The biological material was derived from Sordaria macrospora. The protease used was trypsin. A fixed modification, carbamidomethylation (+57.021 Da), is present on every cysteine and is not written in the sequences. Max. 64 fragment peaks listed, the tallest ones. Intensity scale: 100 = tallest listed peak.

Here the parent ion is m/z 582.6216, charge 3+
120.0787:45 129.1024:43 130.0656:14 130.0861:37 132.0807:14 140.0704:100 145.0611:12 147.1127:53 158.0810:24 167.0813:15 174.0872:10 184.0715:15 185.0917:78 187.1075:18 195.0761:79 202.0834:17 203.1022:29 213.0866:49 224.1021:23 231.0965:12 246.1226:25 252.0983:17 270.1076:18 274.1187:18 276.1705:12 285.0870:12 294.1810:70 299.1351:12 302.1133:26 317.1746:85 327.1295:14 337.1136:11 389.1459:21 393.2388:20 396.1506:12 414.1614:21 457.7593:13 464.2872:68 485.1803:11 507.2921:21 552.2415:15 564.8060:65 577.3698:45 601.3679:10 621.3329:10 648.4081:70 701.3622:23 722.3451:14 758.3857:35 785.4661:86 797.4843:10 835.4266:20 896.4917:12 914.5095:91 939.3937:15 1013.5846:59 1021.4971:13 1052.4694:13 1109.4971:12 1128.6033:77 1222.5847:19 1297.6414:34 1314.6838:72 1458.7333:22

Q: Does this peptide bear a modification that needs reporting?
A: Negative.

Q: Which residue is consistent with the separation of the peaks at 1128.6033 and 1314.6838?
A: The residue matching the gap of 186.0805 is tryptophan (W), residue mass 186.0793.

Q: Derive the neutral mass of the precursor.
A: That works out to 1744.843 Da: (m/z − 1.00728) × 3.

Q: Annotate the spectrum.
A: y8 at 914.51, y7 at 785.47, y10 at 1128.60, y11 at 1314.68, y2 at 294.18, y6 at 648.41, y4 at 464.29, y10^2 at 564.81, y9 at 1013.58, y1 at 147.11, b2-H2O at 213.09, y5 at 577.37, immonium F at 120.08, y1-H2O at 129.10, y1-NH3 at 130.09, y14^2 at 758.39, a2 at 203.10, internal WD at 302.11, internal SW-CO at 246.12, y12^2 at 701.36, y13 at 1458.73, y9^2 at 507.29, b5-H2O at 414.16, internal SWD at 389.15, y7^2 at 393.24, b3-H2O at 270.11, internal SW at 274.12, internal GGS at 202.08, internal GGS-H2O at 184.07, b4-H2O at 327.13, y8^2 at 457.76, b2 at 231.10, y8-H2O at 896.49, y2-H2O at 276.17, internal GS at 145.06

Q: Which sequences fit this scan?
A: ETGGSWDVEHAIGLFK, probability 99%

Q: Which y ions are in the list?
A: y1, y2, y4, y5, y6, y7, y8, y9, y10, y11, y12, y13 and y14.

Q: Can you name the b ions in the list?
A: b2.

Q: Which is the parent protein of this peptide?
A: aspartyl aminopeptidase (SMACR_08078, A0A8S8ZSI8), residues 507 to 522.